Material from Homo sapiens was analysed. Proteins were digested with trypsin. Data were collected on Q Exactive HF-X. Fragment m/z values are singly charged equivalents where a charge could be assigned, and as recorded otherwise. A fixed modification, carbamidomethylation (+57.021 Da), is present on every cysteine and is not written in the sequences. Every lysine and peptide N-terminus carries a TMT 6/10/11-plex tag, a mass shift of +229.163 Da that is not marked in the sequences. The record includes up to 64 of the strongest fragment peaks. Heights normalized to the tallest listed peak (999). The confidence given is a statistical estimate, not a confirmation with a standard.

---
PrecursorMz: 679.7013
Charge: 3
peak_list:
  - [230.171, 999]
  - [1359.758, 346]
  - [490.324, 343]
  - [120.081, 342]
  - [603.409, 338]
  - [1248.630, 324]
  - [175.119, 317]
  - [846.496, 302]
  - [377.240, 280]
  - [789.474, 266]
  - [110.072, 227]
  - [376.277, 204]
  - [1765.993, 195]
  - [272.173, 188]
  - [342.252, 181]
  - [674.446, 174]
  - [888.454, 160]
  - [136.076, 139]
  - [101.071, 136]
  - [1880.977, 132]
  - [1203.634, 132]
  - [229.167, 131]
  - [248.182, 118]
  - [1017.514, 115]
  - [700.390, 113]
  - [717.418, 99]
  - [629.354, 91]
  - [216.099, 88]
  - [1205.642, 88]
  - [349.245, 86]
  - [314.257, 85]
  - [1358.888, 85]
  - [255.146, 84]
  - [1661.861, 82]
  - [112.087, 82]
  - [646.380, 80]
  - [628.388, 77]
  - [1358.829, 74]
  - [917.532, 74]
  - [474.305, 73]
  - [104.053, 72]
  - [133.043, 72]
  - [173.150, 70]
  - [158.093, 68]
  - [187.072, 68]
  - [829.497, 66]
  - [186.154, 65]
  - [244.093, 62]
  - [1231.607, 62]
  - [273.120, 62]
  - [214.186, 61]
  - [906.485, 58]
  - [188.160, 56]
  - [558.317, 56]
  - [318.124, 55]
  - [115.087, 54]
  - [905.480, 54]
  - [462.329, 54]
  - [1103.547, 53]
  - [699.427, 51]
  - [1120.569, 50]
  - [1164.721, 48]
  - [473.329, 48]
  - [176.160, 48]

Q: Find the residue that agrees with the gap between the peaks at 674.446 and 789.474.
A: Peak-to-peak difference 115.028; matches aspartate (D), residue mass 115.027.

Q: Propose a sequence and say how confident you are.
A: FILADGASQGMAAFRPR
Estimated probability: 0.99

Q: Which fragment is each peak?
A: y1 = 175.119, y2 = 272.173, y5 = 646.380, y6 = 717.418, y8 = 905.480, y10 = 1120.569, y12 = 1248.630, b1 = 377.240, b2 = 490.324, b3 = 603.409, b4 = 674.446, b5 = 789.474, b6 = 846.496, b7 = 917.532, y1-NH3 = 158.093, y2-NH3 = 255.146, y4-NH3 = 558.317, y5-NH3 = 629.354, y6-NH3 = 700.390, y8-NH3 = 888.454, y10-NH3 = 1103.547, y12-NH3 = 1231.607, a1 = 349.245, a2 = 462.329, int AD = 187.072, int SQ = 216.099, int ADG = 244.093, int SQG = 273.120, Imm-Q = 101.071, Imm-M = 104.053, Imm-R-NH3 = 112.087, Imm-F = 120.081, cleaved tag = 230.171, y8 M+1 = 906.485

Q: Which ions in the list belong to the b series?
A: b1, b2, b3, b4, b5, b6 and b7.

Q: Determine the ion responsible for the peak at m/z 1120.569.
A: The signal at m/z 1120.569 is annotated y10: the last 10 residues (SQGMAAFRPR), charge 1+.

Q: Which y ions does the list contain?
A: y1, y2, y5, y6, y8, y10 and y12.